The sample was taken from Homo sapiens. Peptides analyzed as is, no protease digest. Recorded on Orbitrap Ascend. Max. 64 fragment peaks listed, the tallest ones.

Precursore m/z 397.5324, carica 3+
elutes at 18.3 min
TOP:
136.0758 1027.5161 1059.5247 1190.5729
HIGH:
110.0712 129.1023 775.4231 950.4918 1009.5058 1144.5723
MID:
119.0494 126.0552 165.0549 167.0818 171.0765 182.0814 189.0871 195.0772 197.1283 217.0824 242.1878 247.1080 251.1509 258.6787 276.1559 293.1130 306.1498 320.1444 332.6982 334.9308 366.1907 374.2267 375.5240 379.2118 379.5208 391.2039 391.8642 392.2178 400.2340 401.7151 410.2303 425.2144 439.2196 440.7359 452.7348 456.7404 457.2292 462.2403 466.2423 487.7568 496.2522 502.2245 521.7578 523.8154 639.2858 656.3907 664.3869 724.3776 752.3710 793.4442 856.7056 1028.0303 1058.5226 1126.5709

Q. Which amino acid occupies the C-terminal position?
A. Tyrosine (Y)

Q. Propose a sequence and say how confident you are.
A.
  SEERHLKEY, 0.99

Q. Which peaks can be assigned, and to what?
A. 110.0712 is immonium H; 136.0758 is immonium Y; 182.0814 is y1; 189.0871 is a2; 217.0824 is b2; 293.1130 is y2-H2O; 320.1444 is b5^2+; 439.2196 is y3; 440.7359 is b7^2+; 487.7568 is y7^2+; 496.2522 is b8-H2O^2+; 502.2245 is b4; 639.2858 is b5; 724.3776 is a6; 752.3710 is b6; 1009.5058 is b8

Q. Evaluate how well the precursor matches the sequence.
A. That is an error of +2.2 ppm, since the calculated m/z is 397.5315.

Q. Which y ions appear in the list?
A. y1, y3 and y7.

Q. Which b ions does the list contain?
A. b2, b4, b5, b6, b7 and b8.